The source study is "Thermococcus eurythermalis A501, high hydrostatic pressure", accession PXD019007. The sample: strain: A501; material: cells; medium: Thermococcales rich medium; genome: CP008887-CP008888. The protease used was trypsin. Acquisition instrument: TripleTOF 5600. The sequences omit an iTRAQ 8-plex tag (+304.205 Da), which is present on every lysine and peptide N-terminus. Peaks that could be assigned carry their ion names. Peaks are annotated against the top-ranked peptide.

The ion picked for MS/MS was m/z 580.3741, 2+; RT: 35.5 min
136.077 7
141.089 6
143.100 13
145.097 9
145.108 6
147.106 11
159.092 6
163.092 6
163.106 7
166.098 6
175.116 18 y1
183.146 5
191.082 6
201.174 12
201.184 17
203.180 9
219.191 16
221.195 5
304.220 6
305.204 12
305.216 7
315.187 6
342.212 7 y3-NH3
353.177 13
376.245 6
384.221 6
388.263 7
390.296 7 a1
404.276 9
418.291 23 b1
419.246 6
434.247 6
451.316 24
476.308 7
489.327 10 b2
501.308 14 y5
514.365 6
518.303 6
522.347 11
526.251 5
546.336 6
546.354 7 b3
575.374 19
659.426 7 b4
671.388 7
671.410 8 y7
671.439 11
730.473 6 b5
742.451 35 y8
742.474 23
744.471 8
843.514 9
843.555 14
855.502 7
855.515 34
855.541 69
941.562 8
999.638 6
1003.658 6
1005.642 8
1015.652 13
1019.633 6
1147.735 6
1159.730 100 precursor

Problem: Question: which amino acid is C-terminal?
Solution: Arginine, symbol R.

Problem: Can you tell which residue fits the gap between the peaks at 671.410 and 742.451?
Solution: For a gap of 71.041, the match is alanine (A), with residue mass 71.037.

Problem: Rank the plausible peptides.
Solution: IAGIAAALR (confident, 99%)

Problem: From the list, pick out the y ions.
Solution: y1, y5, y7 and y8.

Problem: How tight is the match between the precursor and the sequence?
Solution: Error in ppm: -4.7 (calculated m/z 580.3768).

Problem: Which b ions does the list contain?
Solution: b1, b2, b3, b4 and b5.

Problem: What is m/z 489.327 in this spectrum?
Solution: What appears at m/z 489.327 is b2, namely the first 2 residues (IA), charge 1+.